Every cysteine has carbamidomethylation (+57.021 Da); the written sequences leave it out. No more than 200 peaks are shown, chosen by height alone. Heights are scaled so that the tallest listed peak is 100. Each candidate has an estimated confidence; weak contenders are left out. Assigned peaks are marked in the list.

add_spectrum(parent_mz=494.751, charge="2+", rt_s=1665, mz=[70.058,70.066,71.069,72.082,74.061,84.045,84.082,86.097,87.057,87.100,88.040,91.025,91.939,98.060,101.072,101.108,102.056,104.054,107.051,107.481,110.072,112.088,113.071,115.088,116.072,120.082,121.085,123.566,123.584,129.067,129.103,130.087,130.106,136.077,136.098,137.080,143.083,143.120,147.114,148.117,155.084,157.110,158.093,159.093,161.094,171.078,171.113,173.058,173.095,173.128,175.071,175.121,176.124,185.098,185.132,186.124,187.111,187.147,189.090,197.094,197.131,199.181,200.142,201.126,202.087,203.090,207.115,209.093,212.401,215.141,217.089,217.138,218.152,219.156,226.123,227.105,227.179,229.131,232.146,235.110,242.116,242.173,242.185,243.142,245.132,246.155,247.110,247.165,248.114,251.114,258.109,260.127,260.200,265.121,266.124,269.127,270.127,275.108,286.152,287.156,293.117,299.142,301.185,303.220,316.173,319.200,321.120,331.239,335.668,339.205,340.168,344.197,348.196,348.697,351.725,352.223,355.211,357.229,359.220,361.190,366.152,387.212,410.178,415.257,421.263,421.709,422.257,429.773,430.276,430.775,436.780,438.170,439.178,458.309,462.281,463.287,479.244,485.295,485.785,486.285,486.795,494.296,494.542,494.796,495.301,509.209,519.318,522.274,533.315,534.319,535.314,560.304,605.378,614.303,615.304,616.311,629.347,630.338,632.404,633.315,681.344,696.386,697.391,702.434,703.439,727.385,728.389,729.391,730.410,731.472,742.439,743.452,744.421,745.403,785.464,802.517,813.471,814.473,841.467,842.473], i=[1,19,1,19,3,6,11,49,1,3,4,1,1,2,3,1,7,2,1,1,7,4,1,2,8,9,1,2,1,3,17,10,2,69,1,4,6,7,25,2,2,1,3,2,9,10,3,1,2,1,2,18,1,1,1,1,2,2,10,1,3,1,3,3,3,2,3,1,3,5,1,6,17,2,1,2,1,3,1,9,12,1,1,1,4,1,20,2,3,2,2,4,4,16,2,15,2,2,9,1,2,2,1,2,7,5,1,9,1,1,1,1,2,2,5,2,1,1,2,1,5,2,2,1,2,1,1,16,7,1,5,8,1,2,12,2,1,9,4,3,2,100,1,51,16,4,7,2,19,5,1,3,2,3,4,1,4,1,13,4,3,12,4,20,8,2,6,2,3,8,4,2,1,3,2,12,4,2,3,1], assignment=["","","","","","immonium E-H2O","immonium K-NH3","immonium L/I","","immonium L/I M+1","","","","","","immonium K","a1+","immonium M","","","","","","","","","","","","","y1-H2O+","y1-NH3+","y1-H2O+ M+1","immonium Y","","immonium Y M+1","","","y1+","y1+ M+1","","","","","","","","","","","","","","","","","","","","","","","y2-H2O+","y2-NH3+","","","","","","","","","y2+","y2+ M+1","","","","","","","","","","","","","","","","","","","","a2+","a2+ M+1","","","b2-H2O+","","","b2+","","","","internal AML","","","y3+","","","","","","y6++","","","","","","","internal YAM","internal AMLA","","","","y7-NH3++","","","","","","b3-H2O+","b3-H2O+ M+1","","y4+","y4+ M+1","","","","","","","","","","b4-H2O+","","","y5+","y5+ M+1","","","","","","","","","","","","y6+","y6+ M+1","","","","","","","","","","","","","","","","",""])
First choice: EYYAMLAK
Estimated confidence: 99%
Close rivals: none found
Molecular formula: C46H69N9O13S; Calculated mass: 987.4736 Da; Matched intensity: 33%; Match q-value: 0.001; Species: Homo sapiens; Precursor neutral mass: 987.487 Da

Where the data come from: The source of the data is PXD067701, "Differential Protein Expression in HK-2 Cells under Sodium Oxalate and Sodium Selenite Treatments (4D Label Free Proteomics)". Sample organism: Homo sapiens. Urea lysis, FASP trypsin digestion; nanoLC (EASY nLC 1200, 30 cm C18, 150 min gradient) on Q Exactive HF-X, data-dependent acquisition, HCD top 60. Sample details: strain: HK-2; material: cells. Protease for the digest: trypsin. Ions fragmented via HCD.